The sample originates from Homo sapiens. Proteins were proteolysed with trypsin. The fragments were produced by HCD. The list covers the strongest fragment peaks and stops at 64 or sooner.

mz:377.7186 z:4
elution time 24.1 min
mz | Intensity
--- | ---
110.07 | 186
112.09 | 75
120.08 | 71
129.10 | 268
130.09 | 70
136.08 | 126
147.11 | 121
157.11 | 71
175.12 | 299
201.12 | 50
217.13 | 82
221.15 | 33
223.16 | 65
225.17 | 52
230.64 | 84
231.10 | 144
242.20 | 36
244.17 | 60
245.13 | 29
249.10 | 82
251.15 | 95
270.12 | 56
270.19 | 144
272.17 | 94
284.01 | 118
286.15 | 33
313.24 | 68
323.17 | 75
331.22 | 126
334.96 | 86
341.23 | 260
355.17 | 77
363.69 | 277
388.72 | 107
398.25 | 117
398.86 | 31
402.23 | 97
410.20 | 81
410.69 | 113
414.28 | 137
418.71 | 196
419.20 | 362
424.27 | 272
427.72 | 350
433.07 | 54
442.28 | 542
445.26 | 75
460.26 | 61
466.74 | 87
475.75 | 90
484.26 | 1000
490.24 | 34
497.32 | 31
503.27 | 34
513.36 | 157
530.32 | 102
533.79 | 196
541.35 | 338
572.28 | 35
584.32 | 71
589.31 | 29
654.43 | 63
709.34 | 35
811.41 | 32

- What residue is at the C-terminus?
  R = arginine.

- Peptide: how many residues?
  The peptide has 12 residues.

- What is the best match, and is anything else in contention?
  RIATVLQHEERR (99%)

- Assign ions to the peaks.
  y7 2+ (484.26), b4 (442.28), y6-NH3 2+ (419.20), y6 2+ (427.72), b5 (541.35), y1 (175.12), y5 2+ (363.69), b4-H2O (424.27), b3 (341.23), y6-H2O 2+ (418.71), y8 2+ (533.79), immonium H (110.07), a5 (513.36), b2 (270.19), a4 (414.28), y2 (331.22), y7-NH3 2+ (475.75), y3 2+ (230.64), y5-NH3 2+ (355.17), immonium R-NH3 (112.09), y7 3+ (323.17), y9 2+ (584.32), y1-H2O (157.11), a3 (313.24), b6 (654.43), y3 (460.26), internal-TV (201.12), a2 (242.20), y5-NH3 (709.34), y4-NH3 (572.28), y4-H2O 2+ (286.15), y4 (589.31)

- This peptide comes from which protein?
  GATOR1 complex protein NPRL3 (NPRL3, Q12980), residues 148 to 159.

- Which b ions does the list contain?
  b2, b3, b4, b5 and b6.

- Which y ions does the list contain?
  y1, y2, y3, y4, y5, y6, y7, y8 and y9.

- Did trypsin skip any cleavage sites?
  2: after R1 and R11.